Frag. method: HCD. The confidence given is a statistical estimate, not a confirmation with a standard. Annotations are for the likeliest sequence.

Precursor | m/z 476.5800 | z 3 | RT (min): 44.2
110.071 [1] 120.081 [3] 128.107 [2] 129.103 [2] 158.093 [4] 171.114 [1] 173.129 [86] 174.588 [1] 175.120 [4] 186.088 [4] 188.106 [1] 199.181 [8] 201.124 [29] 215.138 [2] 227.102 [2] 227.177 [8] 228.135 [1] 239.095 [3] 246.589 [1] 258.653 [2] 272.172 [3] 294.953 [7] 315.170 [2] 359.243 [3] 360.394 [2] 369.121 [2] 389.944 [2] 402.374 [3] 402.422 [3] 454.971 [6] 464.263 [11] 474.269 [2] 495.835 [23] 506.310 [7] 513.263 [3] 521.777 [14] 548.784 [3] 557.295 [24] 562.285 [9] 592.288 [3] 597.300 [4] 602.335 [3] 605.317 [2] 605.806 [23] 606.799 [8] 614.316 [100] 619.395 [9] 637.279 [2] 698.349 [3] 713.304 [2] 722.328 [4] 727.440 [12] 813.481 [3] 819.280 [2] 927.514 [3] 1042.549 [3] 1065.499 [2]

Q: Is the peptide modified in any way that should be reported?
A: No, none.

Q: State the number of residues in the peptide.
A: It has 13 residues.

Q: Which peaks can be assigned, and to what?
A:
imm(H): 110.071
imm(F): 120.081
y1-NH3: 158.093
a2: 173.129
y1: 175.120
internal NA: 186.088
b2: 201.124
internal IN: 228.135
b3: 315.170
y3: 359.243
y8²⁺: 464.263
y4: 506.310
y9-NH3²⁺: 513.263
y9²⁺: 521.777
y10-NH3²⁺: 548.784
y10²⁺: 557.295
y11-H2O²⁺: 605.317
y11-NH3²⁺: 605.806
y11²⁺: 614.316
y5: 619.395
y7: 813.481
y8: 927.514
y9: 1042.549

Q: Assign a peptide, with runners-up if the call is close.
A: SINADNGHLFALR
How sure: 0.90